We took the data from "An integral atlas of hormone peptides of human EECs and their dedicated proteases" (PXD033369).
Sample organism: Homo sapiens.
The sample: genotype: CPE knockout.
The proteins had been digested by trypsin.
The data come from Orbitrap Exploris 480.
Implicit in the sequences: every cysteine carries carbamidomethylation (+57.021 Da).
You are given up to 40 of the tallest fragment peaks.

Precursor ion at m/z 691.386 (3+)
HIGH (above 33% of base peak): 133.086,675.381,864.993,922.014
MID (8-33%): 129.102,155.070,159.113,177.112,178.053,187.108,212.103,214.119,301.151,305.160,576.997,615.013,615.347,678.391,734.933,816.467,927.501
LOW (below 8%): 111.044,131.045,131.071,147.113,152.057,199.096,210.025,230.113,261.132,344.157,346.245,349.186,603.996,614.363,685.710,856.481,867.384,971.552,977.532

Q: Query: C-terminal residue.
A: K (lysine).

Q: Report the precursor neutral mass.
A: 2071.136 Da; that is (m/z − 1.00728) times 3.

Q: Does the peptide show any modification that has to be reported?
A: The answer is yes: carbamylation on the N-terminus.

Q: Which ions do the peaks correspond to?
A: 129.102 -> y1-H2O | 131.045 -> b1 | 147.113 -> y1 | 212.103 -> b2-H2O | 214.119 -> internal VN | 230.113 -> b2 | 344.157 -> b3 | 346.245 -> y3 | 576.997 -> y15(3+) | 614.363 -> y11(2+) | 615.013 -> y16(3+) | 615.347 -> y16(3+) 13C | 678.391 -> y12(2+) | 685.710 -> prec-NH3(3+) | 734.933 -> y13(2+) | 816.467 -> y14(2+) | 856.481 -> y15-NH3(2+) | 864.993 -> y15(2+) | 922.014 -> y16(2+) | 971.552 -> y17(2+)

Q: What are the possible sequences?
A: [Carbamyl]-SVNPYLQGQRLDNVVAKK
Confidence in the match: 85%
Alternative assignments: n/a